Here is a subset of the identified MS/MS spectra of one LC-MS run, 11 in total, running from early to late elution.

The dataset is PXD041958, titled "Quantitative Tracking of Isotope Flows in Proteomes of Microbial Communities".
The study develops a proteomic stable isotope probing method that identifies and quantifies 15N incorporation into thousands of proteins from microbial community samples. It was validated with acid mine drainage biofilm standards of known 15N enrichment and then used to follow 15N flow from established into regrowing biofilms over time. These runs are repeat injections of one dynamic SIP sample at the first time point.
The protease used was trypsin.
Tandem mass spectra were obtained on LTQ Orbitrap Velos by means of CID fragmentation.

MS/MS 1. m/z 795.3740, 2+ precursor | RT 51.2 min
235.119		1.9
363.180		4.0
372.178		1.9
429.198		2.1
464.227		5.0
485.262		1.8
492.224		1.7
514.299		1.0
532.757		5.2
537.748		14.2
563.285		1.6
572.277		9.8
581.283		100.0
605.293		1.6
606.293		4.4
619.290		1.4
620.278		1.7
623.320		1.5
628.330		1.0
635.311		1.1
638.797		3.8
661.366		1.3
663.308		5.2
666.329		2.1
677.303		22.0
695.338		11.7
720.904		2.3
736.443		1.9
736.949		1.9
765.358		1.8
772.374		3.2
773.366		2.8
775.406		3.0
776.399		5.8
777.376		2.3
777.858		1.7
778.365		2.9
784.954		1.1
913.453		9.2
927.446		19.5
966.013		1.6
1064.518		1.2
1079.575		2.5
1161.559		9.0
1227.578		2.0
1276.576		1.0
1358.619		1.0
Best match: AEIDPHHIGQEMGR
Estimated confidence: secure, 99%
Chemical formula: C66H104N22O22S
Observed mass: 1588.733 Da
Residues the ladder does not order: A1-E2, H7-I8, G13-R14
Assignments:
ion	m/z
y10^2	581.283
y6	677.303
y8	927.446
y12^2	695.338
y10-18^2	572.277
b8	913.453
y10	1161.559
b6	663.308
y9^2	532.757
y8^2	464.227
y3	363.180
y11^2	638.797
y7-18	772.374
y7-17	773.366
b4	429.198
b11	1227.578
int. PHH	372.178
int. PH	235.119
int. PHHI	485.262
y5	620.278
y4	492.224
a6	635.311
b12	1358.619
y11	1276.576

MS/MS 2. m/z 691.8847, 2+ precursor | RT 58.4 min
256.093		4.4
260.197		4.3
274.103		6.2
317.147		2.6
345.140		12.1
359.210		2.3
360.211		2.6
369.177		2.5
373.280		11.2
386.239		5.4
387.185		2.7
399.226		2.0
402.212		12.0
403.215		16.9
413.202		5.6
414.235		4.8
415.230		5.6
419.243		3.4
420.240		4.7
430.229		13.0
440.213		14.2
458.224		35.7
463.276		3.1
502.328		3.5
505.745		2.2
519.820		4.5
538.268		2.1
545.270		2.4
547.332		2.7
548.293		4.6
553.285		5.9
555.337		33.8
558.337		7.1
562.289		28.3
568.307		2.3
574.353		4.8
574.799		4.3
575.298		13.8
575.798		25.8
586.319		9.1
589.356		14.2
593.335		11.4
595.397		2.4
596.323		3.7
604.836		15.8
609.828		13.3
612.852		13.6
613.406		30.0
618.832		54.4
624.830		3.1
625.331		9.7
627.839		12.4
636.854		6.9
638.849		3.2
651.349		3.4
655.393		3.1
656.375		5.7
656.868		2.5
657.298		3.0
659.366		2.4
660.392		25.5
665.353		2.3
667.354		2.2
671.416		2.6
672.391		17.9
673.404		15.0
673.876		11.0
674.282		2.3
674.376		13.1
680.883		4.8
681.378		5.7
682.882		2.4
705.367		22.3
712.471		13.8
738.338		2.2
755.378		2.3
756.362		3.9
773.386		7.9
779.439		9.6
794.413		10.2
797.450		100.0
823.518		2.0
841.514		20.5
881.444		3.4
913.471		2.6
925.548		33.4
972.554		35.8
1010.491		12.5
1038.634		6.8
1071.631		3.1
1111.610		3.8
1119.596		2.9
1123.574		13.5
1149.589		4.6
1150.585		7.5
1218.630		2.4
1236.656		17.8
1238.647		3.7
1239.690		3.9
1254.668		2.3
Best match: ASDALKHASELLK
Estimated confidence: secure, 99%
Chemical formula: C60H103N17O20
Observed mass: 1381.755 Da
Residues the ladder does not order: A1-S2
Assignments:
ion	m/z
y7	797.450
b12^2	618.832
b5	458.224
y10^2	555.337
y8	925.548
b11^2	562.289
y6	660.392
b7-18	705.367
b12	1236.656
y5	589.356
b5-18	440.213
y11^2	612.852
b11	1123.574
b12-18^2	609.828
a5	430.229
b10	1010.491
b4	345.140
y3	373.280
b8	794.413
y7-18	779.439
b6	586.319
y9	1038.634
b3	274.103
b11-18^2	553.285
y9^2	519.820
b3-18	256.093
y2	260.197
y4	502.328
b9	881.444
y8^2	463.276
int. SDAL	387.185
a4	317.147
precursor-18^2	682.882
b6-18	568.307
b10^2	505.745
y7^2	399.226

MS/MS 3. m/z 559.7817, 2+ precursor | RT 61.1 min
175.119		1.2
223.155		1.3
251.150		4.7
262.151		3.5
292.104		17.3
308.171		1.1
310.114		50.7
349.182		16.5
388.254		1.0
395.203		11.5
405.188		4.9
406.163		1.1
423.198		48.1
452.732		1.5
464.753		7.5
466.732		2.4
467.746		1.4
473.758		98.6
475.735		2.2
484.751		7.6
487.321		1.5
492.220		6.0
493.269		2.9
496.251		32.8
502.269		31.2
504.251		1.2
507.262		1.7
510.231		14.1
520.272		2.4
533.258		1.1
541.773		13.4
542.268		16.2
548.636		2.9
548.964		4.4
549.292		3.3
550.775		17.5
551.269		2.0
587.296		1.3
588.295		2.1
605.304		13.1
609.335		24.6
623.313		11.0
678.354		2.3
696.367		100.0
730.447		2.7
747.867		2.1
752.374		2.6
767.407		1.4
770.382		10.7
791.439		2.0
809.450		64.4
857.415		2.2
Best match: DGHLSLFSSR
Estimated confidence: secure, 99%
Chemical formula: C48H75N15O16
Observed mass: 1117.549 Da
Residues the ladder does not order: none
Assignments:
ion	m/z
y6	696.367
y8^2	473.758
y7	809.450
b3	310.114
b4	423.198
y4	496.251
y9^2	502.269
y5	609.335
precursor-18^2	550.775
b3-18	292.104
y3	349.182
b5	510.231
b6-18	605.304
a4	395.203
b6	623.313
b7	770.382
y8-18^2	464.753
b5-18	492.220
b4-18	405.188
int. HL	251.150
y2	262.151
y9-18^2	493.269
b7-18	752.374
y6-18	678.354
b8	857.415
precursor-17^2	551.269
y7-18	791.439
int. HL-28	223.155
y1	175.119
int. GHL	308.171

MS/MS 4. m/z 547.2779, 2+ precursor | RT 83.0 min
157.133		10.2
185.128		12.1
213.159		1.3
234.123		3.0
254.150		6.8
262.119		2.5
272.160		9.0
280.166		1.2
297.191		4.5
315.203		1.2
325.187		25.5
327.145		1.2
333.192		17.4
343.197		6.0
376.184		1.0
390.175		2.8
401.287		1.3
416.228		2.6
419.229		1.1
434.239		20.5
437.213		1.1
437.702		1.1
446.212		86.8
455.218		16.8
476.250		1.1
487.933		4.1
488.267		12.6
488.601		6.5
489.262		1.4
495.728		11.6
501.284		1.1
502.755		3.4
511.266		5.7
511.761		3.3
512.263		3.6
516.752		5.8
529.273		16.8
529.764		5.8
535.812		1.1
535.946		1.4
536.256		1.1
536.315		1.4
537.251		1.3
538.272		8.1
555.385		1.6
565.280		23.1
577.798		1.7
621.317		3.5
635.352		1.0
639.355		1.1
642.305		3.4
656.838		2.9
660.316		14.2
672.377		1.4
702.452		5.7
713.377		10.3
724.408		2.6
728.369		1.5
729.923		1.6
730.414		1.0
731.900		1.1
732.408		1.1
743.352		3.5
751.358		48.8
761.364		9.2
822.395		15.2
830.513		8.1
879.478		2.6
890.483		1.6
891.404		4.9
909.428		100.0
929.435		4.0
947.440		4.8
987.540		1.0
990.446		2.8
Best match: ALSAWMTWK
Estimated confidence: secure, 99%
Chemical formula: C52H76N12O12S
Observed mass: 1092.541 Da
Residues the ladder does not order: none
Assignments:
ion	m/z
y7	909.428
y7-18^2	446.212
y5	751.358
b4-18	325.187
y4	565.280
y3	434.239
y2	333.192
b5	529.273
y7^2	455.218
y6	822.395
b6	660.316
b2	185.128
a2	157.133
b7	761.364
b3	272.160
precursor-18^2	538.272
b3-18	254.150
b4	343.197
b5-18	511.266
b8	947.440
b8-18	929.435
y8^2 13C	512.263
b7-18	743.352
y8-18^2	502.755
b6-18	642.305
y8^2	511.761
y3-18	416.228
a4	315.203
a5	501.284
y5^2	376.184

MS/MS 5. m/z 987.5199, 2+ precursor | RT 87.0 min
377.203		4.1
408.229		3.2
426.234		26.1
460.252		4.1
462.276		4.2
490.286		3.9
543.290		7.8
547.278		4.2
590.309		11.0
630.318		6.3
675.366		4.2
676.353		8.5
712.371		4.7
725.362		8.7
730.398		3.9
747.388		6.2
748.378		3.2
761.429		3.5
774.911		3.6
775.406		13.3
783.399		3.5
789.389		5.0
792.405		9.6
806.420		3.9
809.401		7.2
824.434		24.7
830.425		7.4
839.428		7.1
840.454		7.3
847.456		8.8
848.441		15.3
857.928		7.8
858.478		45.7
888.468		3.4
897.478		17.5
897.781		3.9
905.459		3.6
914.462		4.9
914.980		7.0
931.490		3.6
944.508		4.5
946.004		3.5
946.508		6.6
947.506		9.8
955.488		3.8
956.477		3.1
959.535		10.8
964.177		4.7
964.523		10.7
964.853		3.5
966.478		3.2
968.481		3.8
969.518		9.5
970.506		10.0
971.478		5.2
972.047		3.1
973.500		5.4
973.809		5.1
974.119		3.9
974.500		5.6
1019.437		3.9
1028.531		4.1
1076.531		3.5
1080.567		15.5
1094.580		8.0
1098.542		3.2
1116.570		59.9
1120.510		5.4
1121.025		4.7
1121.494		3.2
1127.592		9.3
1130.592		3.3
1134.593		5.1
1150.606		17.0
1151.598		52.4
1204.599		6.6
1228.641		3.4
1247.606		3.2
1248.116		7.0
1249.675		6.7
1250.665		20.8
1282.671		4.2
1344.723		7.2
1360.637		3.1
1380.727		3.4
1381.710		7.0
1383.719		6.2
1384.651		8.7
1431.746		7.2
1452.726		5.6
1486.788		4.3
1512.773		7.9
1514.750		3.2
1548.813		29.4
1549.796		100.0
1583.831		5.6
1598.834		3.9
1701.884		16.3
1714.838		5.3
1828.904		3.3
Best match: LSRGESPLFEPGLEAMLK
Estimated confidence: secure, 99%
Chemical formula: C88H144N22O27S
Observed mass: 1973.025 Da
Residues the ladder does not order: L1-R3, G4-E5, P7-L8, F9-E10, G12-L13
Assignments:
ion	m/z
b10	1116.570
y8	858.478
b9-17	970.506
b15^2	792.405
b9-18	969.518
b14	1512.773
b5	543.290
b16^2	857.928
b8	840.454
y12	1344.723
y13	1431.746
y15^2	809.401
b6	630.318
b13	1383.719
b15	1583.831
b16	1714.838
y10	1134.593
b17^2	914.462
y4	462.276
b17-18^2	905.459
b15-18^2	783.399
y7	761.429
b14-17^2	748.378
b10-18	1098.542

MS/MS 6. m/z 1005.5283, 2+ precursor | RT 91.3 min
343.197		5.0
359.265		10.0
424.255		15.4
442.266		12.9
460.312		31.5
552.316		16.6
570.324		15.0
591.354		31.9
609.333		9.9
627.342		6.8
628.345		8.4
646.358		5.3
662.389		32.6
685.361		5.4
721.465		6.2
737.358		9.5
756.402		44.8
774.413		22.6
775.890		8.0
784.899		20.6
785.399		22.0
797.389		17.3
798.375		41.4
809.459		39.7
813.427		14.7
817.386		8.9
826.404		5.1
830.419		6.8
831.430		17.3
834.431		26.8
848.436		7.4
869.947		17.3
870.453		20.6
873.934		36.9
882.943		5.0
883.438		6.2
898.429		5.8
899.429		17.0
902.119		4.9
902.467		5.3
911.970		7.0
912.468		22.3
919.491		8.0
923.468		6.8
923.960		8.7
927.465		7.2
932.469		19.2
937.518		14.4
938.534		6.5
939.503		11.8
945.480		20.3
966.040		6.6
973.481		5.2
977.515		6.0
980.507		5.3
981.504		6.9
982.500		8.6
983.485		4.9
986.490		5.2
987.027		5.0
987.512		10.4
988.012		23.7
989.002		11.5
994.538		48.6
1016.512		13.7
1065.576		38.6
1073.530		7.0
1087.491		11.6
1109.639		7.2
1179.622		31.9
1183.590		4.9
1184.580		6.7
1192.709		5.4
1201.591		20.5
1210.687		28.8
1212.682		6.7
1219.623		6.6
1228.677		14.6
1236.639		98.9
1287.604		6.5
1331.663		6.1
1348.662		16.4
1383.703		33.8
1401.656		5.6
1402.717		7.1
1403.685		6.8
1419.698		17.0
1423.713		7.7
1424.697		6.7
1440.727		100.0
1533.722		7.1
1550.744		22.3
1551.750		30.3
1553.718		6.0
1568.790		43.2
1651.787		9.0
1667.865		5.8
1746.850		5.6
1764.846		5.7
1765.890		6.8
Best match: ATVAVQGFGNAGQFAMTLVK
Estimated confidence: secure, 99%
Chemical formula: C90H144N24O26S
Observed mass: 2009.042 Da
Residues the ladder does not order: A1-T2, L18-K20
Assignments:
ion	m/z
y14	1440.727
y12	1236.639
y9	994.538
b8-18	756.402
y15	1568.790
y7	809.459
y10	1065.576
y13	1383.703
y6	662.389
y5	591.354
y11	1179.622
y4	460.312
y15-17	1551.750
y16^2	834.431
b8	774.413
b16	1550.744
y15^2 13C	785.399
y15^2	784.899
y17^2 13C	870.453
b13	1201.591
b10	945.480
b9	831.430
y17^2	869.947
b15	1419.698
b6-18	552.316
b14	1348.662
b5-18	424.255
b6	570.324
b9-18	813.427
y8	937.518
b11	1016.512
b5	442.266
y3	359.265
b7-18	609.333
b17	1651.787
y15-18^2	775.890
y18^2	919.491
y14-17	1423.713
b10-18	927.465
b16-17	1533.722
b12	1073.530
b7	627.342
b13-17	1184.580
y12-17	1219.623
y9-17	977.515
y16	1667.865
b18-18	1746.850
b4	343.197
b13-18	1183.590

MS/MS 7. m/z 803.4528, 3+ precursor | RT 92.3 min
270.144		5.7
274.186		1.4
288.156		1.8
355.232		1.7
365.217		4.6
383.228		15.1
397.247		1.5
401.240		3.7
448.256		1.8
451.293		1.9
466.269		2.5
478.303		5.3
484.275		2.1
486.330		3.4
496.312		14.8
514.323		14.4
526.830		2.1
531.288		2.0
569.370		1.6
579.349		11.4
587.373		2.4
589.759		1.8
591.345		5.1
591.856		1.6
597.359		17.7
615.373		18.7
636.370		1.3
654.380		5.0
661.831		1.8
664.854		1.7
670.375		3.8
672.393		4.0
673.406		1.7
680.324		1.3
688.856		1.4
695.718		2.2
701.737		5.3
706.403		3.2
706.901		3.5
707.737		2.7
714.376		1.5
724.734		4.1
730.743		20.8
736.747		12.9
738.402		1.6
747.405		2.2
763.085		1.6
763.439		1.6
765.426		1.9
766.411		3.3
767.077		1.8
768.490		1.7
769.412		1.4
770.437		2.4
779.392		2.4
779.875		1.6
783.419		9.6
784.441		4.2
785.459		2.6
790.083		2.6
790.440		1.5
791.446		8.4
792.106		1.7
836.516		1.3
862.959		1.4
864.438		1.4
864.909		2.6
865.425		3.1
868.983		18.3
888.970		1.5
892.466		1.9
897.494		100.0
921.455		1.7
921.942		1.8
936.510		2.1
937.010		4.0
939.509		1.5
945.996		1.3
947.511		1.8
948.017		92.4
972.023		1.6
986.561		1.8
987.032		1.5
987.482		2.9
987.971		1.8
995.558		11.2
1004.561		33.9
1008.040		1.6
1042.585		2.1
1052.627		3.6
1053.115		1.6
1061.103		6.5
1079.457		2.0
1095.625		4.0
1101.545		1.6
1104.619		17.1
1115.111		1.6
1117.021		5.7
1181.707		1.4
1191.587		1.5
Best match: SLSLLTGEPVMVEPIRLPETVK
Estimated confidence: probable, 90%
Chemical formula: C108H186N26O33S
Observed mass: 2407.337 Da
Residues the ladder does not order: S1-L2, E8-V10, M11-V12, I15-K22
Assignments:
ion	m/z
y16^2	897.494
y17^2	948.017
y18^2	1004.561
b6	615.373
y15^2	868.983
b6-18	597.359
y20^2	1104.619
b4-18	383.228
b5-18	496.312
b5	514.323
y20^3	736.747
y18-18^2	995.558
b8-18	783.419
y19^2	1061.103
b3-18	270.144
y8^2	478.303
y10^2	591.345
b7-18	654.380
y20-18^2	1095.625
b7	672.393
b4	401.240
y12^2 13C	706.901
a5	486.330
y12^2	706.403
y19^3	707.737
a6	587.373
y9^2	526.830
b3	288.156
y17-17^2	939.509

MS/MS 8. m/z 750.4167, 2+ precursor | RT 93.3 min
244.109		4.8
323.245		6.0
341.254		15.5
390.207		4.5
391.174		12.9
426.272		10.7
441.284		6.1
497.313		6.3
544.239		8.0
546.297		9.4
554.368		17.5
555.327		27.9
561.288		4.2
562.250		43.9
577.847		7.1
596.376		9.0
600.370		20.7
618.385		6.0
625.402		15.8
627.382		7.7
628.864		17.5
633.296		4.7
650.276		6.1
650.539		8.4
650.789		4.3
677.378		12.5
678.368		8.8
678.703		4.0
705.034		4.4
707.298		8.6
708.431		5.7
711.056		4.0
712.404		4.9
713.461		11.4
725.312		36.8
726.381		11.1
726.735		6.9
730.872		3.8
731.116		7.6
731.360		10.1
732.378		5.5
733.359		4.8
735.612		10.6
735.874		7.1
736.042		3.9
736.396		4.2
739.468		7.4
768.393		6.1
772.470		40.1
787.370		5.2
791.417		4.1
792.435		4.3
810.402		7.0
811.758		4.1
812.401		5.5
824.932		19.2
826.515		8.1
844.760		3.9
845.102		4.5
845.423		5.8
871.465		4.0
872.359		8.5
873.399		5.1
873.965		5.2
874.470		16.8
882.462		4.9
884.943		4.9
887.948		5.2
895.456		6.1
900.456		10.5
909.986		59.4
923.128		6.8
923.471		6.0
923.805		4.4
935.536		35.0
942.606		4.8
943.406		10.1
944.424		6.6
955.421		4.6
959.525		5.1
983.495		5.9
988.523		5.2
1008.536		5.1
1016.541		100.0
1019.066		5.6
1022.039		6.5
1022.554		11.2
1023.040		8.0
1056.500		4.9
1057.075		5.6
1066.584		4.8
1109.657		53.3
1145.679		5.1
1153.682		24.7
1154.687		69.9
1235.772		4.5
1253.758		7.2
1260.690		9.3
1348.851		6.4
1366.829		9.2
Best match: WGFPGEIIPVSGLK
Estimated confidence: probable, 90%
Chemical formula: C73H110N16O18
Observed mass: 1498.819 Da
Residues the ladder does not order: W1-G2, P4-I7, P9-K14
Assignments:
ion	m/z
y11	1109.657
y11^2	555.327
y6	600.370
y12^2	628.864
b3	391.174
y7	713.461
b8	900.456
b7	787.370
b8-18	882.462
b2	244.109

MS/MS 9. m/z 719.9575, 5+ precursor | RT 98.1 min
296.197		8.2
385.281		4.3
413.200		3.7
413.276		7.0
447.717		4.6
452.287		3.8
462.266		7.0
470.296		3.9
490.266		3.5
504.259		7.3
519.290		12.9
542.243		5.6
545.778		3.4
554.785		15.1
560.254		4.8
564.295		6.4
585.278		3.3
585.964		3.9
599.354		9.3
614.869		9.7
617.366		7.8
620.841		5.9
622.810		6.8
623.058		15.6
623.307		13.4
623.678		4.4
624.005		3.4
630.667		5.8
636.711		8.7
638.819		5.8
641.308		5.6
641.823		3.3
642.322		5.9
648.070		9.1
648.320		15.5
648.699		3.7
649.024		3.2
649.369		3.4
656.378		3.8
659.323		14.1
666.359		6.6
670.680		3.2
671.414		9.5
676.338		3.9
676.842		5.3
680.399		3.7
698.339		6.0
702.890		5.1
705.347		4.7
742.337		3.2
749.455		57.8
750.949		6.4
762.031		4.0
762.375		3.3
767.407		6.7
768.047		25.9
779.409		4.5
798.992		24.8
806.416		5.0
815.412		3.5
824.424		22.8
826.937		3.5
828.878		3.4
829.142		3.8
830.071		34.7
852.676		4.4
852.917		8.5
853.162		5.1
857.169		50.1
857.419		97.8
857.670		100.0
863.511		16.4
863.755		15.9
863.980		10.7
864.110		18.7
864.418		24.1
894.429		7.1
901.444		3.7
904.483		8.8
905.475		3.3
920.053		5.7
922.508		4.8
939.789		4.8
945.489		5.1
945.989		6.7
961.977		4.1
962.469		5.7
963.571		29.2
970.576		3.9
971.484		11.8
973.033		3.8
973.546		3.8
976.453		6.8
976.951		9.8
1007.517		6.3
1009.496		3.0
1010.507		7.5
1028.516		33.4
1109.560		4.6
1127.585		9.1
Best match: AVIDHSGVDITWEYEDIGLDCLKEHGTLLPEK
Estimated confidence: probable, 90%
Chemical formula: C160H247N39O53S
Observed mass: 3594.751 Da
Residues the ladder does not order: A1-S6, G7-V8, E13-Y14, E15-I17, G18-K32
Assignments:
ion	m/z
y21^3	830.071
y20^3	768.047
y22^3	863.755
b11^2	554.785
b6	623.307
b10^2	504.259
b9	894.429
b10	1007.517
b12-18^2	638.819
y24^3	939.789
b9^2	447.717
b8	779.409
y15^2	826.937
b11-18^2	545.778
y18^3	670.680

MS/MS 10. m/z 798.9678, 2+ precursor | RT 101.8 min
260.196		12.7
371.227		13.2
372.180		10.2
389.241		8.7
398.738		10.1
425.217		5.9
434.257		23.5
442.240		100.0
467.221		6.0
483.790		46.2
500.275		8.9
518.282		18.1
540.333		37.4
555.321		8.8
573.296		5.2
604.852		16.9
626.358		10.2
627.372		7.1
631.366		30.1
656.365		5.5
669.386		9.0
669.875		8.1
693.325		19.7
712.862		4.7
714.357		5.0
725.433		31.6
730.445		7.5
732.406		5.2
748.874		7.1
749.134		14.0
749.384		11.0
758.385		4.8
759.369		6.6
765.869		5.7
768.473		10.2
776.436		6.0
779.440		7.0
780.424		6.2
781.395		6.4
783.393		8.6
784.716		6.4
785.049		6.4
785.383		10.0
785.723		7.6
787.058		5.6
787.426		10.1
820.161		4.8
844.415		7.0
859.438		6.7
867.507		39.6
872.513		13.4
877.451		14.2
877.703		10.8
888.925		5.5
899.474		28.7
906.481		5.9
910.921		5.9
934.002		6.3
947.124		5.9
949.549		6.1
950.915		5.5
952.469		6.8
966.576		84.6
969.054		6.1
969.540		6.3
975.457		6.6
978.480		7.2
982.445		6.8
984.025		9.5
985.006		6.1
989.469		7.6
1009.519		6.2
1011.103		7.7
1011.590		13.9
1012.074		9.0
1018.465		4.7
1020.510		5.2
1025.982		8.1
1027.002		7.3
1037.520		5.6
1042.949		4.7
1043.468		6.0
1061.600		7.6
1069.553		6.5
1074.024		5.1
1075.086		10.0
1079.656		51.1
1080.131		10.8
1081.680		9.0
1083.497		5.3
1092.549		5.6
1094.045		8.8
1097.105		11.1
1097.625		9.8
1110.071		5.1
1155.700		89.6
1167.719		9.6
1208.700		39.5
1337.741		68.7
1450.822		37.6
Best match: RGIDLAVAAVIEELK
Estimated confidence: secure, 99%
Chemical formula: C71H125N19O22
Observed mass: 1595.921 Da
Residues the ladder does not order: R1-D4
Assignments:
ion	m/z
b4	442.240
y11	1155.700
b10	966.576
b13	1337.741
b11	1079.656
b10^2	483.790
b9	867.507
b12	1208.700
b14	1450.822
b11^2	540.333
b7	725.433
y5	631.366
b9^2	434.257
y4	518.282
b12^2	604.852
y8	872.513
y3-18	371.227
y2	260.196
int. IEE	372.180
b6	626.358
b8^2	398.738
b13^2	669.386
y4-18	500.275
b5	555.321
y3	389.241
y6	730.445
b8-17	779.440
b10-17	949.549
b4-17	425.217

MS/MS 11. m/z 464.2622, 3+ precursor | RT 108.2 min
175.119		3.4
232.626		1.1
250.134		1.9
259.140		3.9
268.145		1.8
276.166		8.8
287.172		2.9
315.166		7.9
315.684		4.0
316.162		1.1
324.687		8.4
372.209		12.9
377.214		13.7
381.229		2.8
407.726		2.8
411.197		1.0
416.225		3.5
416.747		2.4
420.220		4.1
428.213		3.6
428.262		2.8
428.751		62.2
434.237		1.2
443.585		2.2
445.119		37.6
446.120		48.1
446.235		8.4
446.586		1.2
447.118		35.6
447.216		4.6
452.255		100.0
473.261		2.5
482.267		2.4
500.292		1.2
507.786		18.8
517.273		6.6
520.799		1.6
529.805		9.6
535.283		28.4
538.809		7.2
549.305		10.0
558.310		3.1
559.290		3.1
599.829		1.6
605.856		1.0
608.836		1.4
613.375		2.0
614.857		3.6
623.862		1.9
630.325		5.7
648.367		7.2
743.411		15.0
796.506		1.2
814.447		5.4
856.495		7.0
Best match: SGGLLMAILASTTR
Estimated confidence: secure, 99%
Chemical formula: C59H107N17O19S
Observed mass: 1389.765 Da
Residues the ladder does not order: S1-G2, G3-L4
Assignments:
ion	m/z
y5	535.283
b8	743.411
y3	377.214
y10-18^2	529.805
y2	276.166
y4-18	446.235
y6^2	324.687
b4	315.166
y10^2	538.809
y6	648.367
b9	856.495
y5-18	517.273
b7	630.325
y4-17	447.216
y6-18^2	315.684
y2-17	259.140
y12-18^2	614.857
y1	175.119
b6	559.290
a4	287.172
y7^2	381.229
y9-18^2	473.261
y9^2	482.267
y8^2	416.747
y12^2	623.862
y5^2	268.145
y4^2	232.626